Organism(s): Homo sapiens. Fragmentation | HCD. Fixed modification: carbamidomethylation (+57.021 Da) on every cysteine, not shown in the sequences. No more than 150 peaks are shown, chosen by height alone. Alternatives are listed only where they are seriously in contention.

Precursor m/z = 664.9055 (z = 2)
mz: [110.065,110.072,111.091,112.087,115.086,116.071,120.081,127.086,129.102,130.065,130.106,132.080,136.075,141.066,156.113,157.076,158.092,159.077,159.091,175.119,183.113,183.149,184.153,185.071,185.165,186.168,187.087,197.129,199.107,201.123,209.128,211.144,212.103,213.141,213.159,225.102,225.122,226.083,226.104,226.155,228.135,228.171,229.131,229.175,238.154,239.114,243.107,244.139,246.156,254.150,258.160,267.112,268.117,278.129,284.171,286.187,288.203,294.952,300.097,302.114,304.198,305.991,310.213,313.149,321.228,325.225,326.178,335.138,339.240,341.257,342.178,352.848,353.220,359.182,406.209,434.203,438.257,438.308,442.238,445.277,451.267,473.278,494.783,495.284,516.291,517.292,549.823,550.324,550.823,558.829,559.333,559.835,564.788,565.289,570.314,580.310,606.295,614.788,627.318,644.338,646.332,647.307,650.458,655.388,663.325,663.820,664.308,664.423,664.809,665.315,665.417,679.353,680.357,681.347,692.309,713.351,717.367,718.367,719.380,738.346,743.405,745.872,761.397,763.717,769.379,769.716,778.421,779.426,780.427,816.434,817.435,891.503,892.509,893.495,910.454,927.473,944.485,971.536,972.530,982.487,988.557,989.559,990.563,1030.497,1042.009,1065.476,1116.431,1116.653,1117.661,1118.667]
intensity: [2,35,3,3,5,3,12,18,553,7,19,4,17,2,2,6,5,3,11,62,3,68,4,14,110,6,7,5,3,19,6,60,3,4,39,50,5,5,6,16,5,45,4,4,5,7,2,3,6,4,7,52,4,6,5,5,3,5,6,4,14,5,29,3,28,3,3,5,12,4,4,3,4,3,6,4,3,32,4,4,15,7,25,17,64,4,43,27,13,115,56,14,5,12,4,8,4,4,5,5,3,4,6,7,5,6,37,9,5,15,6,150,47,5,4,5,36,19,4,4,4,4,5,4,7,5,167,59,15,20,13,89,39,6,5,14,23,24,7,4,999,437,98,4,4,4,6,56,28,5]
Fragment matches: 175.119 y1; 246.156 y2; 516.291 y5; 679.353 y6; 778.421 y7; 891.503 y8; 988.557 y9; 494.783 y9 2+; 1116.653 y10; 558.829 y10 2+; 213.159 b2; 341.257 b3; 438.308 b4; 650.458 b6; 158.092 y1-NH3; 229.131 y2-NH3; 442.238 y4-NH3; 761.397 y7-NH3; 971.536 y9-NH3; 185.165 a2; 183.149 int(PI-CO); 211.144 int(PI); 226.155 int(KP); 228.171 int(VK); 310.213 int(PIV); 325.225 int(VKP); 335.138 int(YGN); 339.240 int(KPI); 342.178 int(GNVA); 434.203 int(VYGN); 473.278 int(PIVY); 644.338 int(PIVYGN); 112.087 imm R-NH3; 136.075 imm Y; 184.153 int(PI-CO) 13C; 186.168 a2 13C; 229.175 int(VK) 13C; 495.284 y9 2+ 13C; 517.292 y5 13C; 559.333 y10 2+ 13C; 559.835 y10 2+ 13C2; 680.357 y6 13C; 779.426 y7 13C; 780.427 y7 13C2; 892.509 y8 13C; 989.559 y9 13C; 990.563 y9 13C2; 1117.661 y10 13C; 1118.667 y10 13C2
Rank 1: IVKPIVYGNVAR (confident, 99%)
PTMs: none
Precursor error: -0.9 ppm
Backbone bonds with an ion: 8 of 11
Residues the ladder does not order: I1-V2, G8-V10